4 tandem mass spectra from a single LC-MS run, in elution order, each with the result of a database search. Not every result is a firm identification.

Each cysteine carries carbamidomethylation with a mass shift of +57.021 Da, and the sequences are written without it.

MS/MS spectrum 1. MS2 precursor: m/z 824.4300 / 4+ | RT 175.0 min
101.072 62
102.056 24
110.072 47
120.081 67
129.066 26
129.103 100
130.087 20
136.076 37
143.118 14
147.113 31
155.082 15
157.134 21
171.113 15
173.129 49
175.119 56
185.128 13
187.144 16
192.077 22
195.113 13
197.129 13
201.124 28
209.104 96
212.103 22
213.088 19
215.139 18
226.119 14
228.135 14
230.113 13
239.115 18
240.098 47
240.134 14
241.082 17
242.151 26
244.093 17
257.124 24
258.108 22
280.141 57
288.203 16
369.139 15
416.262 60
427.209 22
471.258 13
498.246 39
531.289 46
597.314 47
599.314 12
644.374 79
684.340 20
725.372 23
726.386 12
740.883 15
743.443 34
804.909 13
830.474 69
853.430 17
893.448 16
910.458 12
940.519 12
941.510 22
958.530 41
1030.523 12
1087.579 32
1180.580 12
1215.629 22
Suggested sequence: AHAFAVQQKEQELQQTLQQEQSVLDQLR with an M+1 precursor
Conf.: 0.90
Calculated monoisotopic mass: 3292.6800 Da
Protein: Plectin (PLEC, Q15149)
Residues: 2190-2217
Precursor neutral mass: 3293.691 Da (M+1 peak)
Explained peaks: imm. Q (101.072), imm. E (102.056), imm. H (110.072), imm. F (120.081), AV-CO internal (143.118), AV internal (171.113), y1 (175.119), TL-CO internal (187.144), TL-H2O internal (197.129), b2 (209.104), QT-H2O internal (212.103), TL internal (215.139), VQ internal (228.135), QT internal (230.113), EQ-H2O internal (240.098), LQ internal (242.151), DQ internal (244.093), QQ internal (257.124), EQ internal (258.108), b3 (280.141), y2 (288.203), y3 (416.262), b4 (427.209), y8-NH3 2+ (471.258), b5 (498.246), y4 (531.289), b6 (597.314), y10-H2O 2+ (599.314), y5 (644.374), b12 2+ (684.340), b7 (725.372), b13 2+ (740.883), y6 (743.443), b14 2+ (804.909), y7 (830.474), b8 (853.430), b16-H2O 2+ (910.458), y8-H2O (940.519), y8-NH3 (941.510), y8 (958.530), y9 (1087.579), y10 (1215.629)

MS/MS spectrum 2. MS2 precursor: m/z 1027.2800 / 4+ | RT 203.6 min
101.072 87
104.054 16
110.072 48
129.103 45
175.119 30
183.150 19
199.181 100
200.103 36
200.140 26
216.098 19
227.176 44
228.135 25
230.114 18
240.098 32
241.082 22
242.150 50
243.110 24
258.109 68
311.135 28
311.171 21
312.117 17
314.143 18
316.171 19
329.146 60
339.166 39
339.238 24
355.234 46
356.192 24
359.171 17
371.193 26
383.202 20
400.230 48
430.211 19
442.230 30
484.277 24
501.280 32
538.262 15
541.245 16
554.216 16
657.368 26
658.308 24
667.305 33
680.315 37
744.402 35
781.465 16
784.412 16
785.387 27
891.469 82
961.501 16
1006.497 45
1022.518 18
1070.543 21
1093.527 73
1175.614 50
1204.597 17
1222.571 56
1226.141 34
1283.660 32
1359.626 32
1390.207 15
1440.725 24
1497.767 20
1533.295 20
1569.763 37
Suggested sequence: ILQEAQNLMALTNVDTPLKGGLNTPLHESDFSGVTPQR with an M+1 precursor
Conf.: 0.45
Next best: ILQEAQN(+0.98)LMALTNVDTPLKGGLNTPLHESDFSGVTPQR - 0.25; ILQEAQ(+0.98)NLMALTNVDTPLKGGLNTPLHESDFSGVTPQR - 0.15; ILQEAQNLMALTN(+0.98)VDTPLKGGLNTPLHESDFSGVTPQR - 0.05
Protein: Cell division cycle 5-like protein (CDC5L, Q99459)
Residues: 362-399
Precursor neutral mass: 4105.091 Da (M+1 peak)
Explained peaks, assuming the first: imm. Q (101.072), imm. M (104.054), imm. H (110.072), y1 (175.119), a2 (199.181), AQ internal (200.103), NL-CO internal (200.140), TN internal (216.098), b2 (227.176), NL internal (228.135), QE-CO internal (230.114), QE-H2O internal (240.098), LQ internal (242.150), QN internal (243.110), QE internal (258.109), QEA-H2O internal (311.135), LMA internal (316.171), QEA internal (329.146), PLK internal (339.238), b3 (355.234), QNL internal (356.192), LQE internal (371.193), y3-NH3 (383.202), y3 (400.230), NLMA internal (430.211), LQEA internal (442.230), b4 (484.277), y4 (501.280), y10-H2O 2+ (538.262), y6 (657.368), y12 2+ (680.315), y7 (744.402), y14 2+ (785.387), y8 (891.469), y9 (1006.497), y20 2+ (1070.543), y10 (1093.527), y22 2+ (1175.614), y11 (1222.571), y23 2+ (1226.141), y24 2+ (1283.660), y12 (1359.626), y26 2+ (1390.207), y14 (1569.763)

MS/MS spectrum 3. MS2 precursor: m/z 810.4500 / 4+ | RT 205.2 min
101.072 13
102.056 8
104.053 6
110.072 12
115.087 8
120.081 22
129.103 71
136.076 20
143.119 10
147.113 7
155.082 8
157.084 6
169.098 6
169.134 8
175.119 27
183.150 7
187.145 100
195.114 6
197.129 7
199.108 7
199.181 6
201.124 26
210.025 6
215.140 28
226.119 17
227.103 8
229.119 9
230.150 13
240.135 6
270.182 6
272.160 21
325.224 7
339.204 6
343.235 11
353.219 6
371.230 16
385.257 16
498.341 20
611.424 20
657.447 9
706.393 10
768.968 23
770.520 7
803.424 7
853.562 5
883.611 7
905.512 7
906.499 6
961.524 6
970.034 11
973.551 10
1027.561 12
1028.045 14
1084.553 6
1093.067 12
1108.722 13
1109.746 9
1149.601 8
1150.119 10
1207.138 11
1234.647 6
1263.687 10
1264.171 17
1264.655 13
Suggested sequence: TIGVITKLDLMDEGTDARDVLENKLLPLR
Conf.: 0.99
Calculated monoisotopic mass: 3237.7643 Da
Precursor neutral mass: 3237.771 Da
Explained peaks: imm. E (102.056), imm. M (104.053), y1 (175.119), a2 (187.145), b2-H2O (197.129), LD-CO internal (201.124), b2 (215.140), LD internal (229.119), TK internal (230.150), IGV internal (270.182), b3 (272.160), a4 (343.235), b4-H2O (353.219), b4 (371.230), y3 (385.257), y4 (498.341), y5 (611.424), y13 2+ (768.968), y7 (853.562), y16 2+ (905.512), y17-NH3 2+ (961.524), y17 2+ (970.034), y18 2+ (1027.561), y19-NH3 2+ (1084.553), y19 2+ (1093.067), y20 2+ (1149.601), y21 2+ (1207.138), y22 2+ (1263.687)

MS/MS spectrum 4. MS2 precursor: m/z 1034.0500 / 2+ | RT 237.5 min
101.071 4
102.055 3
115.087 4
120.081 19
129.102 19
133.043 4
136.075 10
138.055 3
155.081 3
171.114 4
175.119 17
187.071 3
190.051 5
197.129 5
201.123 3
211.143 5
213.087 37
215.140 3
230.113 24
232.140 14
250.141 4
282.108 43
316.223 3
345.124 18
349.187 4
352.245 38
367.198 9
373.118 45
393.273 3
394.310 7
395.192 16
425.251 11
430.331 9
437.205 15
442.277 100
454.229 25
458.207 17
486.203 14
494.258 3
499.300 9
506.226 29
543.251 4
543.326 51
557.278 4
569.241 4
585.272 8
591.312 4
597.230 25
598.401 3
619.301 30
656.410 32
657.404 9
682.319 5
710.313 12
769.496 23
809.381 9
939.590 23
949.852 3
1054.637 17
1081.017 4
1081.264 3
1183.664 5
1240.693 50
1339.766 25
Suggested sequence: QLPDCIVGEDGLILTPLGR with an M+1 precursor
Conf.: 0.85
Calculated monoisotopic mass: 2065.0878 Da
Protein: Sphingomyelin phosphodiesterase 4 (SMPD4, Q9NXE4)
Residues: 694-712
Precursor neutral mass: 2066.085 Da (M+1 peak)
Explained peaks: a1 (101.071), imm. E (102.055), imm. C(cam) (133.043), GL internal (171.114), y1 (175.119), GE internal (187.071), LT-H2O internal (197.129), LP internal (211.143), PD internal (213.087), LT internal (215.140), y2 (232.140), PDC internal (373.118), y4-NH3 (425.251), b4-NH3 (437.205), y4 (442.277), b4 (454.229), LPDC internal (486.203), y5 (543.326), PDCIV internal (585.272), b5-NH3 (597.230), y6 (656.410), b6-NH3 (710.313), y7 (769.496), b7-NH3 (809.381), y9 (939.590), y10 (1054.637), y11 (1183.664), y12 (1240.693), y13 (1339.766)

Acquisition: Biological source: Homo sapiens. Primary PBMCs stimulated and dexamethasone-treated; nuclear proteins extracted and fractionated into four fractions; shotgun LC-MS/MS on a Q Exactive. Sample details: material: peripheral blood mononuclear cells; treatment: inflammatory stimulation plus dexamethasone; extract: nuclear proteins; method: Q Exactive LC-MS/MS. Digestion protease: trypsin. Fragmentation type: HCD.